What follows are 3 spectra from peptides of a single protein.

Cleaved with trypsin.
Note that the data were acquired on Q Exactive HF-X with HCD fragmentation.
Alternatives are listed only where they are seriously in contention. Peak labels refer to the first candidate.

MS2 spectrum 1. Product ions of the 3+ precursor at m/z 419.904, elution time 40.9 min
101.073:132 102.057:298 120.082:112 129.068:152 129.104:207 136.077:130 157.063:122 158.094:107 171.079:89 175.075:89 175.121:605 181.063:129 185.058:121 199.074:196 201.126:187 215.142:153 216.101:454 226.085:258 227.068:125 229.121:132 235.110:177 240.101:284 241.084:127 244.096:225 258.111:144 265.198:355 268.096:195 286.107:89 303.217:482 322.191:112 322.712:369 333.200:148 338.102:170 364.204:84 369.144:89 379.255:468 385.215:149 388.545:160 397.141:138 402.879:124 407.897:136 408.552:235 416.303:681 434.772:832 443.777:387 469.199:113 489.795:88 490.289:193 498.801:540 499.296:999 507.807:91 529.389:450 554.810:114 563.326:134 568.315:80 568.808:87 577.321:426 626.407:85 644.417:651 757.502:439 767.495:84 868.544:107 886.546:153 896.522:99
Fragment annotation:
* 101.07 = Imm-Q
* 102.06 = Imm-E
* 158.09 = y1-NH3+
* 175.12 = y1+
* 201.13 = LD-CO internal
* 216.10 = a2+
* 226.09 = b2-H2O+
* 227.07 = b2-NH3+
* 229.12 = LD internal
* 240.10 = EQ-H2O internal
* 244.10 = b2+
* 258.11 = EQ internal
* 265.20 = y4++
* 303.22 = y2+
* 322.71 = y5++
* 379.26 = y6++
* 416.30 = y3+
* 434.77 = y7-H2O++
* 443.78 = y7++
* 498.80 = y8-H2O++
* 499.30 = y8-NH3++
* 507.81 = y8++
* 529.39 = y4+
* 563.33 = y9-H2O++
* 626.41 = y5-H2O+
* 644.42 = y5+
* 757.50 = y6+
* 868.54 = y7-H2O+
* 886.55 = y7+
Top hit: NEQELDILKR, 99%

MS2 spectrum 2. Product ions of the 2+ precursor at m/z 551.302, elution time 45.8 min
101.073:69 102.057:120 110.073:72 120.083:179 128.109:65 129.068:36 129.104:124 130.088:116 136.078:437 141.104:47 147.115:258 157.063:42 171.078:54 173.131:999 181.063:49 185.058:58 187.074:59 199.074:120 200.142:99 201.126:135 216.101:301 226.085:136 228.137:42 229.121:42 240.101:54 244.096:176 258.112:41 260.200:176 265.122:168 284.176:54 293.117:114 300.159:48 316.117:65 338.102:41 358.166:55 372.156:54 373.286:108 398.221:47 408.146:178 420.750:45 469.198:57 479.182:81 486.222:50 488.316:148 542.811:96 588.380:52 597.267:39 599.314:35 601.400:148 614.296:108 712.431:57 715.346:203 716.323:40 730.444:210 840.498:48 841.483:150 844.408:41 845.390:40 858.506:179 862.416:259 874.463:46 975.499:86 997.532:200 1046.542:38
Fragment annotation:
* 101.07 = Imm-Q
* 102.06 = Imm-E
* 129.10 = y1-H2O+
* 130.09 = y1-NH3+
* 147.12 = y1+
* 216.10 = a2+
* 226.09 = b2-H2O+
* 244.10 = b2+
* 260.20 = y2+
* 358.17 = ELD internal
* 372.16 = b3+
* 373.29 = y3+
* 420.75 = y7-H2O++
* 488.32 = y4+
* 601.40 = y5+
* 712.43 = y6-H2O+
* 730.44 = y6+
* 840.50 = y7-H2O+
* 841.48 = y7-NH3+
* 858.51 = y7+
Top hit: NEQELDILK, 99%
Probably mixed in: SIYEDALFTSENHK (3+), giving b2+ 201.13, y2+ 284.18, y3+ 398.22, y5+ 614.30, y6+ 715.35, y7+ 862.42, y8+ 975.50, y9+ 1046.54

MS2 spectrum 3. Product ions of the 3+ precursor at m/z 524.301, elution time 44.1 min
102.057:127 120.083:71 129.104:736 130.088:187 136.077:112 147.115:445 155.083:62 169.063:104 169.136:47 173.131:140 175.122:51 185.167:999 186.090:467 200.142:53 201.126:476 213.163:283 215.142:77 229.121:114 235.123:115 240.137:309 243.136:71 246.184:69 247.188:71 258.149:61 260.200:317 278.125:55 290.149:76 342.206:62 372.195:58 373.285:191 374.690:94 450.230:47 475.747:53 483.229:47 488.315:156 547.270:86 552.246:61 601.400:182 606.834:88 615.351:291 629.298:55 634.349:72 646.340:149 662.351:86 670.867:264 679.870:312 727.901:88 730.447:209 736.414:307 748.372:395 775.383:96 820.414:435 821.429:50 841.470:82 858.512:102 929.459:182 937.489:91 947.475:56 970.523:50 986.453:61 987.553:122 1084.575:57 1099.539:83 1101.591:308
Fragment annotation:
* 102.06 = Imm-E
* 129.10 = y1-H2O+
* 130.09 = y1-NH3+
* 147.12 = y1+
* 185.17 = a2+
* 201.13 = LD-CO internal
* 213.16 = b2+
* 215.14 = LE-CO internal
* 229.12 = LD internal
* 240.14 = EK-H2O internal
* 243.14 = LE internal
* 258.15 = EK internal
* 260.20 = y2+
* 342.21 = b3+
* 372.20 = EKN internal
* 373.29 = y3+
* 488.32 = y4+
* 601.40 = y5+
* 606.83 = y10-NH3++
* 615.35 = y10++
* 670.87 = y11-H2O++
* 679.87 = y11++
* 727.90 = y12-NH3++
* 730.45 = y6+
* 736.41 = y12++
* 841.47 = y7-NH3+
* 858.51 = y7+
* 970.52 = y8-NH3+
* 987.55 = y8+
* 1084.58 = y9-NH3+
* 1101.59 = y9+
Top hit: VLEKNEQELDILK, 99%

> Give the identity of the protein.
Asparagine--tRNA ligase (asnS, A0A9Q3SYT0, Leuconostoc gasicomitatum).

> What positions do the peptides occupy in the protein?
VLEKNEQELDILK (254-266), NEQELDILK (258-266), NEQELDILKR (258-267).

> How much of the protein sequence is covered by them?
The coverage comes to 14 of 435 residues, or 3%.